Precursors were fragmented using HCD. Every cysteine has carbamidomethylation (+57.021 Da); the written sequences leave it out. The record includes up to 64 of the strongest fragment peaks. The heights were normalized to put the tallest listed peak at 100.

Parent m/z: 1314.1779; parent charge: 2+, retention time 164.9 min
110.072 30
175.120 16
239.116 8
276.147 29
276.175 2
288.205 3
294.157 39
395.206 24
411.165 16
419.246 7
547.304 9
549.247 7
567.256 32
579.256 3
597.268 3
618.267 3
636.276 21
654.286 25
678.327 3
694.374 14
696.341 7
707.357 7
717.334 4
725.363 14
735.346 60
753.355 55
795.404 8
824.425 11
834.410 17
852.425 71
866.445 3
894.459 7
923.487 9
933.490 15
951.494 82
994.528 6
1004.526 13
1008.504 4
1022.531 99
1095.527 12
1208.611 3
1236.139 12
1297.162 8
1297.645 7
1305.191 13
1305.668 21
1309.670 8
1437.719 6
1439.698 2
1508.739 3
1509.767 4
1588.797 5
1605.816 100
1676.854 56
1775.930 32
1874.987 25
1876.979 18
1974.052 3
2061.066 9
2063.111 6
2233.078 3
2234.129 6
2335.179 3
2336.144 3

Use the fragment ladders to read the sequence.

The uncharged mass of the precursor at m/z 1314.1779 (2+) is 2626.341 Da.

y series, C-terminal residue first, counted from water plus a proton (19.018):
y1 175.120: +156.102 = R
y2 288.205: +113.085 = L/I
y3 419.246: +131.041 = M
y4 547.304: +128.058 = Q
y5 694.374: +147.070 = F
y7 894.459: +200.085 = maybe A + E; order not shown
y8 1008.504: +114.045 = N
y9 1095.527: +87.023 = S
y10 1208.611: +113.084 = L/I
y11 1309.670: +101.059 = T
y12 1437.719: +128.049 = Q
y14 1605.816: +168.097 = maybe A + P; order not shown
y15 1676.854: +71.038 = A
y16 1775.930: +99.076 = V
y17 1874.987: +99.057 = V
y18 1974.052: +99.065 = V
The whole peptide (MH+) lies 653.30 above the last y ion, matching residues left unassigned

b ladder, starting at 1.007 for a proton, read from the N-terminus:
b? 294.157: +293.150 = maybe H + R; order not shown
b? 395.206: +101.049 = T
b? 567.256: +172.050 = maybe D + G; order not shown
b? 654.286: +87.030 = S
b? 753.355: +99.069 = V
b? 852.425: +99.070 = V
b? 951.494: +99.069 = V
b? 1022.531: +71.037 = A

Combined: [gap 293.150]T[gap 172.050]SVVVA[gap 168.097]QTLSN[gap 200.085]FQMLR. These steps give only the mass of each gap. Leu and Ile weigh the same, so both are written L.

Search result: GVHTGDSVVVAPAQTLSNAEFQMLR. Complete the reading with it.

293.150 Da is GVH, whose residues add up to 293.149.
172.050 Da is GD, whose residues add up to 172.048.
168.097 Da is PA, whose residues add up to 168.090.
200.085 Da is AE, whose residues add up to 200.080.
The peptide's calculated mass is 2626.317 Da.

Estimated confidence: secure, 99%
Peak annotations: y_1 at 175.120, y_2 at 288.205, y_3 at 419.246, y_4 at 547.304, y_5 at 694.374, y_7 at 894.459, y_8 at 1008.504, y_9 at 1095.527, y_10 at 1208.611, y_11 at 1309.670, y_12 at 1437.719, y_14 at 1605.816, y_15 at 1676.854, y_16 at 1775.930, y_17 at 1874.987, y_18 at 1974.052, y_23++ at 1236.139, b_3 at 294.157, b_4 at 395.206, b_6 at 567.256, b_7 at 654.286, b_8 at 753.355, b_9 at 852.425, b_10 at 951.494, b_11 at 1022.531, y_14-NH3 at 1588.797, b_3-H2O at 276.147, b_6-H2O at 549.247, b_7-H2O at 636.276, b_8-H2O at 735.346, b_9-H2O at 834.410, b_10-H2O at 933.490, b_11-H2O at 1004.526, a_8 at 725.363, a_9 at 824.425, prec-NH3++ at 1305.668, internal-HT at 239.116, internal-HTGD at 411.165, H immonium at 110.072